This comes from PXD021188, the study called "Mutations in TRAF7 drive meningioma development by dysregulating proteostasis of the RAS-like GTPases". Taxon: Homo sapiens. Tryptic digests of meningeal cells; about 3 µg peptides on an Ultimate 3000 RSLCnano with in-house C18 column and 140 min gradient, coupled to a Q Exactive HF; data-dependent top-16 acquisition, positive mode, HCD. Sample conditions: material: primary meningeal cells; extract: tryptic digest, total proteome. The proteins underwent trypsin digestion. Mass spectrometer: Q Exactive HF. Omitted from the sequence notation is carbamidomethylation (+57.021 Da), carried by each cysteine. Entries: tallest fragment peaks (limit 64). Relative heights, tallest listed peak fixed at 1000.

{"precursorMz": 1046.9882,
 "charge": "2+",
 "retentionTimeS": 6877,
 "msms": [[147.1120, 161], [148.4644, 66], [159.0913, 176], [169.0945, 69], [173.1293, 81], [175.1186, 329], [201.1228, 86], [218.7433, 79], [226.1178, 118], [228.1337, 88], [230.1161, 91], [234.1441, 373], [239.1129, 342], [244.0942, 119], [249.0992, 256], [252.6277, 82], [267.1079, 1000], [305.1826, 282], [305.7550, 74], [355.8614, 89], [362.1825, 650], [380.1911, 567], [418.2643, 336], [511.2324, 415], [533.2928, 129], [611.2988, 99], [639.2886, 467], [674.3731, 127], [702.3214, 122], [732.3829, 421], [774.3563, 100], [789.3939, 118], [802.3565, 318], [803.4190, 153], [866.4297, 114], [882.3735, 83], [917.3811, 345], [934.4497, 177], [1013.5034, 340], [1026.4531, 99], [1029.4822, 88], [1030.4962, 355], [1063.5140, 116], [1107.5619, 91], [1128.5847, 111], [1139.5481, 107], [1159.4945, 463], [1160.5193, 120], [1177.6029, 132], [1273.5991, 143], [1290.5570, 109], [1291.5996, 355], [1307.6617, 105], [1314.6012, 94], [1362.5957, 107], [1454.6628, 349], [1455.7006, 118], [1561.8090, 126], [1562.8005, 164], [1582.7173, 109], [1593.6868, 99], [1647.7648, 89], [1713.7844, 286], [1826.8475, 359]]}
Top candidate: HELMQYDLEMAAQDLASK
Certainty: confident
Not ruled out: none in contention
Mods: none
Formula: C89H141N23O31S2
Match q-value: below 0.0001
From protein: Sorting nexin-4 (SNX4, O95219)
Taxon: Homo sapiens
Residues whose order the peaks leave open: H1-E2, A12-Q13
Identified fragments: 147.1120 y1, 234.1441 y2, 305.1826 y3, 418.2643 y4, 533.2928 y5, 732.3829 y7, 803.4190 y8, 934.4497 y9, 1063.5140 y10, 1291.5996 y12, 1454.6628 y13, 1582.7173 y14, 1713.7844 y15, 1826.8475 y16, 267.1079 b2, 380.1911 b3, 511.2324 b4, 639.2886 b5, 802.3565 b6, 917.3811 b7, 1159.4945 b9, 1290.5570 b10, 1273.5991 y12-H2O, 249.0992 b2-H2O, 362.1825 b3-H2O, 239.1129 a2, 611.2988 a5, 774.3563 a6